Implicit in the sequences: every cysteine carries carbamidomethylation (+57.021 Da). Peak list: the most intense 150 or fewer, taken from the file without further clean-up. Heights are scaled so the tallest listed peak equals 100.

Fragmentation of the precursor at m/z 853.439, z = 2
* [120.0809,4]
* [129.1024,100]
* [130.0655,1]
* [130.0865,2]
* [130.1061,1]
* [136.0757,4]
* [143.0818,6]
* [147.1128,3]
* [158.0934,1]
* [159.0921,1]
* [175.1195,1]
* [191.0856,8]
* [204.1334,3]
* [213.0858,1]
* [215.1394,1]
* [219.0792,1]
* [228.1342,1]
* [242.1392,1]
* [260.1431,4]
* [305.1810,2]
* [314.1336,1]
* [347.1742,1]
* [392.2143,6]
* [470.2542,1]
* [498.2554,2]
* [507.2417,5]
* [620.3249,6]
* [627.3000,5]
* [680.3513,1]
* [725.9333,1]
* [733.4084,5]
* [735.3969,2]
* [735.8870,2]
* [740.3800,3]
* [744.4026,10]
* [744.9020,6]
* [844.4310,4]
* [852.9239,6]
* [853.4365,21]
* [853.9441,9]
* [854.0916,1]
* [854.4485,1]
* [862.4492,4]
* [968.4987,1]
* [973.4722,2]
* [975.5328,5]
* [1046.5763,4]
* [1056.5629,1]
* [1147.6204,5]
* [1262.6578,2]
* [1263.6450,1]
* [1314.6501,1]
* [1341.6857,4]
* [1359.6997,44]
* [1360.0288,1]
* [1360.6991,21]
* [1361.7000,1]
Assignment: SMKPDTALEILDSTGK [almost certain, 99%]
Elemental formula: C72H124N18O27S
Calculated mass: 1704.8604 Da
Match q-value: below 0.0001
Protein: Efflux transporter, HAE1 family, MFP subunit (MXAN_5031, Q1D2D7)
Residues: 211-226
Residues the ladder does not order: S1-M2
Marked peaks: 129.1024 is y1-H2O, 1359.6997 is y13, 853.4365 is precursor 2+, 1360.6991 is y13 iso1, 744.4026 is y14 2+, 853.9441 is precursor 2+ iso1, 191.0856 is a2, 392.2143 is y4, 620.3249 is y6, 744.9020 is y14 2+ iso1, 733.4084 is y7, 627.3000 is PDTALE internal, 1147.6204 is y11, 975.5328 is y9, 507.2417 is y5, 1046.5763 is y10, 862.4492 is y8, 1341.6857 is y13-H2O, 260.1431 is MK internal, 844.4310 is b8, 147.1128 is y1, 204.1334 is y2, 1262.6578 is y12, 973.4722 is b9, 735.3969 is y14-H2O 2+, 735.8870 is y14-NH3 2+, 305.1810 is y3, 498.2554 is PDTAL internal, 130.0865 is y1-NH3, 219.0792 is b2, 347.1742 is b3, 130.1061 is y1-H2O iso1, 1314.6501 is b12, 213.0858 is PD internal, 854.4485 is precursor 2+ iso2, 680.3513 is y13 2+, 1361.7000 is y13 iso2, 314.1336 is PDT internal

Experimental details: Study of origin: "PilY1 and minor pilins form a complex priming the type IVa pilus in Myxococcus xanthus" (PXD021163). The sample analysed here came from Myxococcus xanthus DK 1622. The sample: strain: DK1622 derivative. Digested with trypsin. What were the spectra measured on? Q Exactive.